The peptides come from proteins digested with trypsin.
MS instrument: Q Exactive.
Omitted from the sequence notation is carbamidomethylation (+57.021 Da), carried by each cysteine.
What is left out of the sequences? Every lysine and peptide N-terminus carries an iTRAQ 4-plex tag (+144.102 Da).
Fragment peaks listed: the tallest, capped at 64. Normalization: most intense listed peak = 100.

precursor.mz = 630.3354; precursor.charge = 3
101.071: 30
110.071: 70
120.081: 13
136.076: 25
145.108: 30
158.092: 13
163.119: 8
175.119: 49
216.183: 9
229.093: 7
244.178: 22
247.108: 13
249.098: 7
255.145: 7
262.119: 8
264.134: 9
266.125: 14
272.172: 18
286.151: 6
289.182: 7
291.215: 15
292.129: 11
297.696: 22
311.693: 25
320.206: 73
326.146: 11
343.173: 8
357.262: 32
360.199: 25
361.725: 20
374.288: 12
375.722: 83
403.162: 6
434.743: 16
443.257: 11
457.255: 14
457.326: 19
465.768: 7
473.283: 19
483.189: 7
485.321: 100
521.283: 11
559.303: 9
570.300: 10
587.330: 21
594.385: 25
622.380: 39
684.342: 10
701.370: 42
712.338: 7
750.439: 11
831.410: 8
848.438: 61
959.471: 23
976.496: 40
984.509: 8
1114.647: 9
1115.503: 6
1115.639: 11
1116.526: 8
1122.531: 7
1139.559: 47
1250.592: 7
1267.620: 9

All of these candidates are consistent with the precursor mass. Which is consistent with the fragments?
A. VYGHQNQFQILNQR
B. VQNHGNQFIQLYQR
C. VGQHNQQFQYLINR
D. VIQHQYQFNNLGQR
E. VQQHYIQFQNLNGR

VIQHQYQFNNLGQR, option D.

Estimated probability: 99%
Ion assignments:
* 101.071 = Imm-Q
* 110.071 = Imm-H
* 120.081 = Imm-F
* 136.076 = Imm-Y
* 145.108 = intact tag
* 158.092 = y1-NH3
* 175.119 = y1
* 216.183 = a1
* 229.093 = internal NN
* 244.178 = b1
* 262.119 = internal FN
* 264.134 = internal QY-CO
* 266.125 = internal QH
* 286.151 = y2-NH3
* 292.129 = internal QY
* 311.693 = b4 2+
* 343.173 = y3-NH3
* 357.262 = b2
* 360.199 = y3
* 375.722 = b5 2+
* 457.255 = b6 2+
* 457.326 = a3
* 473.283 = y4
* 485.321 = b3
* 521.283 = b7 2+
* 570.300 = y5-NH3
* 587.330 = y5
* 594.385 = a4
* 622.380 = b4
* 684.342 = y6-NH3
* 701.370 = y6
* 750.439 = b5
* 831.410 = y7-NH3
* 848.438 = y7
* 959.471 = y8-NH3
* 976.496 = y8
* 1122.531 = y9-NH3
* 1139.559 = y9
* 1250.592 = y10-NH3
* 1267.620 = y10